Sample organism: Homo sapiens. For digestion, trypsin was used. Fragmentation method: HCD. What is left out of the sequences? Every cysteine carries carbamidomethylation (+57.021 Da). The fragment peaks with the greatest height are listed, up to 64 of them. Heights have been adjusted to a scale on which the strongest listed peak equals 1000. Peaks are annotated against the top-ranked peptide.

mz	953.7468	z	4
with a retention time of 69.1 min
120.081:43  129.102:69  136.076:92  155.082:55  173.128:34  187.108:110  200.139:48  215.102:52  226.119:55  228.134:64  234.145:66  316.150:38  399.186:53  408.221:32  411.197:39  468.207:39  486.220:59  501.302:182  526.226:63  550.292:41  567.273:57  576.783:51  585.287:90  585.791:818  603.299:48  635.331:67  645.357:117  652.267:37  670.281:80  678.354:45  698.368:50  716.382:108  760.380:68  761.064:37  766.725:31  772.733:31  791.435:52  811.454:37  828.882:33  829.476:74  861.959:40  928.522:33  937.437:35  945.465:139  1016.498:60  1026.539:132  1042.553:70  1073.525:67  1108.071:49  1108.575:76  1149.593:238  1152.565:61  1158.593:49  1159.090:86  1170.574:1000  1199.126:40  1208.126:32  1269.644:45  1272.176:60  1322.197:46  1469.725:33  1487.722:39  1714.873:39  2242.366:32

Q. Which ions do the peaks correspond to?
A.
234.145 y2+ +SK
501.302 y5+ +PGL
645.357 y7+ +GS
760.380 y8+ +D
945.465 y10+ +GQ
1016.498 y11+ +A
1073.525 y12+ +G
1170.574 y13+ +P
585.791 y13++
1269.644 y14+ +V
635.331 y14++
215.102 b2+ +DV
316.150 b3+ +T
603.299 b6+ +TSV
716.382 b7+ +L
829.476 b8+ +I
928.522 b9+ +V
861.959 b16++
1026.539 b19++ +TLD
1108.071 b20++ +Y
1158.593 b21++ +T
772.733 b21+++
1208.126 b22++ +V
1272.176 b23++ +Q
129.102 y1-H2O+
1152.565 y13-H2O+
576.783 y13-H2O++
399.186 b4-H2O+
486.220 b5-H2O+
585.287 b6-H2O+
698.368 b7-H2O+
811.454 b8-H2O+
1149.593 b21-H2O++
1199.126 b22-H2O++
187.108 a2+
155.082 internal PG
200.139 internal KA
226.119 internal PGA
228.134 internal VQ
411.197 internal PGAGQ
526.226 internal PGAGQD
136.076 Y immonium
1108.575 b20++ 13C
1159.090 b21++ 13C

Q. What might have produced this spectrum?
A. DVTTSVLIVNNKAHMVTLDYTVQVPGAGQDGSPGLSK
Chance of being right: 99%

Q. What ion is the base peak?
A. Identity of m/z 1170.574: y13+ - the last 13 residues (PGAGQDGSPGLSK), charge 1+.

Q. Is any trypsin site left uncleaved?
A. Uncut after K12; total 1.

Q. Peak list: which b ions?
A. b2, b3, b6, b7, b8, b9, b16, b19, b20, b21, b22 and b23.

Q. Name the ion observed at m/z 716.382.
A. Identity of m/z 716.382: b7+ - the first 7 residues (DVTTSVL), charge 1+.